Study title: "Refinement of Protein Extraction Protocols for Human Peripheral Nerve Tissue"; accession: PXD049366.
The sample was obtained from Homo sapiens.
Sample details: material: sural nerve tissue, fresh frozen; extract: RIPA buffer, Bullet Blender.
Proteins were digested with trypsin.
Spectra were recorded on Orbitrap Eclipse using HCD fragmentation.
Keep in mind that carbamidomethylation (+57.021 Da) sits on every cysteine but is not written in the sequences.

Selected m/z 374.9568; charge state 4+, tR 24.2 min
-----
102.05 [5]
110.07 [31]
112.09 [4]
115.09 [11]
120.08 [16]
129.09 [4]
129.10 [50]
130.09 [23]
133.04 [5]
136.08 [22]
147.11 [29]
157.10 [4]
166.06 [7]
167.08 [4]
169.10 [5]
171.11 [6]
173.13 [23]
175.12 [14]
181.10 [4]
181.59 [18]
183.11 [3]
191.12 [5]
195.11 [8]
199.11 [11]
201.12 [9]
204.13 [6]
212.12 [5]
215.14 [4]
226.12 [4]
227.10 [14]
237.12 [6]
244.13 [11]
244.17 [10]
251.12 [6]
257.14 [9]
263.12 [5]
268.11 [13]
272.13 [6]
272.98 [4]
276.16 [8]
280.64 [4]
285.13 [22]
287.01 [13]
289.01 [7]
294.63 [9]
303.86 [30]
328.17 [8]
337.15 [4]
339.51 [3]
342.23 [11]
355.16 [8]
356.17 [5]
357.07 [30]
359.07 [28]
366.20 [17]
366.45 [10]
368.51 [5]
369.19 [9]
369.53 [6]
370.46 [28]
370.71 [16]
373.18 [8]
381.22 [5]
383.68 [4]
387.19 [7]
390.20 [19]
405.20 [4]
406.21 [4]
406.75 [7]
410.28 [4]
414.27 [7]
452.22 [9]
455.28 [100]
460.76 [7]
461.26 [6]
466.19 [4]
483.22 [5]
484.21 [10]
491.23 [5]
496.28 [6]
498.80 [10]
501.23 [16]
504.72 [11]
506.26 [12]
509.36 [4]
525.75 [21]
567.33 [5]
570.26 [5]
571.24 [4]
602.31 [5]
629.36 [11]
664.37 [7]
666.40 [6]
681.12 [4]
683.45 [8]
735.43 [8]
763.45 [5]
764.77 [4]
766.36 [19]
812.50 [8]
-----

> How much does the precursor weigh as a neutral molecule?
First m/z − 1.00728, then × 4: 1495.798 Da.

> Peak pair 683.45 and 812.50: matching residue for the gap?
Delta = 129.05; match: glutamate (E) (residue mass 129.04).

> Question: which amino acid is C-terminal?
Lysine (K)

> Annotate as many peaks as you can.
y_1: 147.11
y_4: 414.27
y_6: 683.45
y_6++: 342.23
y_7: 812.50
y_7++: 406.75
y_8++: 455.28
y_8+++: 303.86
y_9++: 498.80
b_2: 244.13
b_3: 373.18
b_4: 501.23
b_4++: 251.12
b_5++: 294.63
y_1-H2O: 129.10
y_1-NH3: 130.09
b_2-H2O: 226.12
b_2-NH3: 227.10
b_3-H2O: 355.16
b_4-H2O: 483.22
b_4-NH3: 484.21
b_5-H2O: 570.26
b_5-NH3: 571.24
p-H2O++++: 370.46
p-NH3++++: 370.71
int(PELR): 496.28
int(PELRPA): 664.37
E immonium: 102.05
R-NH3 immonium: 112.09

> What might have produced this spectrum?
KDEQSPELRPAVK (confidence 0.99)

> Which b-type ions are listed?
b2, b3, b4 and b5.